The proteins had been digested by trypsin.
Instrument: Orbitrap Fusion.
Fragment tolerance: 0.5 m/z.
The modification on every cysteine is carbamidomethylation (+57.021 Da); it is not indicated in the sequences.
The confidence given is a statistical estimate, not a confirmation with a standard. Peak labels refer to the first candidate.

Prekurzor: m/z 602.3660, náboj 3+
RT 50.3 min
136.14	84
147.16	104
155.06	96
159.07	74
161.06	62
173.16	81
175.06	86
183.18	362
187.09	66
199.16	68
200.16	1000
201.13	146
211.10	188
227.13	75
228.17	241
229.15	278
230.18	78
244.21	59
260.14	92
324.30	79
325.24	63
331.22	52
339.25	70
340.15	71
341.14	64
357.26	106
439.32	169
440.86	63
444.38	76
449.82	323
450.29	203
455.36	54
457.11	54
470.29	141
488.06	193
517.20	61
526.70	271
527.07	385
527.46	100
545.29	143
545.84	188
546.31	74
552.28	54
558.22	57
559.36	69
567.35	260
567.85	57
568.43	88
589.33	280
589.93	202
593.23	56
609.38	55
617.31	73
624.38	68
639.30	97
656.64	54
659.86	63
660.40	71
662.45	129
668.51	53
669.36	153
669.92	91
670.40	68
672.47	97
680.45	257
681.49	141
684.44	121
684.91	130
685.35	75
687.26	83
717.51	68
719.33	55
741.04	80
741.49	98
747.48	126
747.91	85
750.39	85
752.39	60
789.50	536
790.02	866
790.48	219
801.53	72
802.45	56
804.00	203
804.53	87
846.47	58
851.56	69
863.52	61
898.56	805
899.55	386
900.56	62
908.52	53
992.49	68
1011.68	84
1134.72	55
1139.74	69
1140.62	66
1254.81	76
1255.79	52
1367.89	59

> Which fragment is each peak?
200.16: a2; 898.56: y8; 789.50: y14^2+; 899.55: y8 isotope; 527.07: y14^3+; 449.82: y8^2+; 567.35: b10^2+; 228.17: b2; 211.10: b2-NH3; 684.44: y12^2+; 147.16: y1; 672.47: y6; 260.14: y2; 1011.68: y9; 741.04: y13^2+; 444.38: y4; 1254.81: y11; 801.53: y7; 559.36: y5; 1139.74: y10; 1367.89: y12; 331.22: y3; 1255.79: y11 isotope

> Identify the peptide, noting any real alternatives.
NLPILDKIPELDIAIK
Estimated probability: 0.99
Competing matches: nothing close